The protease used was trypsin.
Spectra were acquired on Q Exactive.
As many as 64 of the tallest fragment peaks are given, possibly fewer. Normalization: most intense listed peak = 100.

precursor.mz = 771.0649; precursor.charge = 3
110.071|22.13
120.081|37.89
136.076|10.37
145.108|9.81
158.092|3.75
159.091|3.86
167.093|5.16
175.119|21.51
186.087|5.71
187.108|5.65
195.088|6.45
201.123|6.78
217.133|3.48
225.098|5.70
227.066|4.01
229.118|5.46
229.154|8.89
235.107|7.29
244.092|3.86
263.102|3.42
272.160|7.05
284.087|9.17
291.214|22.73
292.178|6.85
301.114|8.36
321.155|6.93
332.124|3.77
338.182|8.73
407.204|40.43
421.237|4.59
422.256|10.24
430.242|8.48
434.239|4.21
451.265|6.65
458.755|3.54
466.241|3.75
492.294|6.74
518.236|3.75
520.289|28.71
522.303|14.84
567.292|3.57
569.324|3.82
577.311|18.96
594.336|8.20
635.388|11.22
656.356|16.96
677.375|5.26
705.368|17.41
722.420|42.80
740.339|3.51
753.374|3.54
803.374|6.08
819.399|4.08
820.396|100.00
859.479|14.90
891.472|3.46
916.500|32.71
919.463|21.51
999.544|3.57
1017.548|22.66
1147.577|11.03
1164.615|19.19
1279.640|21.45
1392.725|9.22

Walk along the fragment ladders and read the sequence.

The 3+ precursor ion, m/z 771.0649, has neutral mass 2310.173 Da.

y series, C-terminal residue first, counted from water plus a proton (19.018):
y1 175.119: +156.101 = R
y2 338.182: +163.063 = Y
y3 451.265: +113.083 = L/I
y4 522.303: +71.038 = A
y5 635.388: +113.085 = L/I
y6 722.420: +87.032 = S
y7 859.479: +137.059 = H
y8 916.500: +57.021 = G
y9 1017.548: +101.048 = T
y10 1164.615: +147.067 = F
y11 1279.640: +115.025 = D
y12 1392.725: +113.085 = L/I
What is left from the last y ion to MH+: 918.46 = an unassigned stretch

b ions read from the N-terminal end; the starting point is a proton (1.007):
b1 292.178: +291.171 = F with the terminal +144.10
b2 407.204: +115.026 = D
b3 520.289: +113.085 = L/I
b4 577.311: +57.022 = G
b5 705.368: +128.057 = Q
b6 820.396: +115.028 = D
b7 919.463: +99.067 = V
b9 1147.577: +228.114 = a gap that fits D + L/I, or E + V (order open)

The matched sequence, (itraq4)-FDLGQDVIDFTGHSLALYR, has a theoretical mass of 2310.177 Da. Note that the steps do not separate L from I.

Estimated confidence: high, 99%
Identified fragments:
110.071  immonium H
120.081  immonium F
136.076  immonium Y
145.108  cleaved tag
158.092  y1-NH3
167.093  int. GH-CO
175.119  y1
186.087  int. GQ
195.088  int. GH
201.123  int. SL
225.098  int. HS
229.118  int. DL
235.107  int. DF-CO
244.092  int. QD
263.102  int. DF
272.160  int. SLA
292.178  b1
301.114  int. GQD
321.155  y2-NH3
338.182  y2
407.204  b2
421.237  y7-H2O(2+)
430.242  y7(2+)
434.239  y3-NH3
451.265  y3
458.755  y8(2+)
492.294  a3
520.289  b3
522.303  y4
577.311  b4
635.388  y5
677.375  a5
705.368  b5
722.420  y6
803.374  b6-NH3
820.396  b6
859.479  y7
891.472  a7
916.500  y8
919.463  b7
999.544  y9-H2O
1017.548  y9
1147.577  b9
1164.615  y10
1279.640  y11
1392.725  y12